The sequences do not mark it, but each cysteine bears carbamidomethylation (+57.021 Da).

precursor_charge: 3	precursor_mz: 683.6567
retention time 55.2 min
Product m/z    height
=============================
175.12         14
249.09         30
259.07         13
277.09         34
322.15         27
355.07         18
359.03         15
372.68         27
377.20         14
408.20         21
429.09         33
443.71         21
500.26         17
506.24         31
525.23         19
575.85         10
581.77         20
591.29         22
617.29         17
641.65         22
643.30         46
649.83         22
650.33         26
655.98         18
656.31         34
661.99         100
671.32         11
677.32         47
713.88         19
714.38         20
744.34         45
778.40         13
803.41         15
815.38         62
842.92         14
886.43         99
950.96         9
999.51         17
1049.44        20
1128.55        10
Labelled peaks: 175.12 y1 +R; 377.20 y3 +MA; 506.24 y4 +E; 643.30 y5 +H; 322.15 y5²⁺; 744.34 y6 +T; 372.68 y6²⁺; 815.38 y7 +A; 408.20 y7²⁺; 443.71 y8²⁺ +A; 999.51 y9 +L; 500.26 y9²⁺; 1128.55 y10 +E; 649.83 y12²⁺ +GI; 713.88 y13²⁺ +K; 778.40 y14²⁺ +E; 842.92 y15²⁺ +E; 591.29 y16³⁺ +S; 950.96 y17²⁺ +E; 277.09 b2 +M(ox)E; 1049.44 b9; 525.23 b9²⁺; 581.77 b10²⁺ +L; 617.29 b11²⁺ +A; 259.07 b2-H2O; 249.09 a2; 661.99 p-CH4SO³⁺; 677.32 p-H2O³⁺; 650.33 y12²⁺ isotope; 714.38 y13²⁺ isotope
Putative IDs:
  M(ox)ESEEKGIELAATHEMAR at M+1, probability 99%
Cleavages seen: 15 of 17
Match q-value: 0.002
Residues the ladder does not order: G7-I8, M16-A17

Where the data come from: The study's record names Caenorhabditis briggsae and Pristionchus pacificus. The study tests whether the nematode GTSF-1 binds the RNA-dependent RNA polymerase RRF-3, rather than PIWI, across nematode species, and maps the binding domain. Immunoprecipitation with mass spectrometry of GTSF-1 from gravid adult lysates of C. briggsae and P. pacificus was compared with rabbit IgG control pull-downs or gtsf-1 deletion animals, with 4 biological replicates. Conditions of this sample: material: whole animals (gravid adults); genotype: wild type; treatment: IgG control (rabbit IgG); time: adult; extract: immunoprecipitation. Proteolysis: trypsin. Note that the data were acquired on Q Exactive Plus with HCD fragmentation.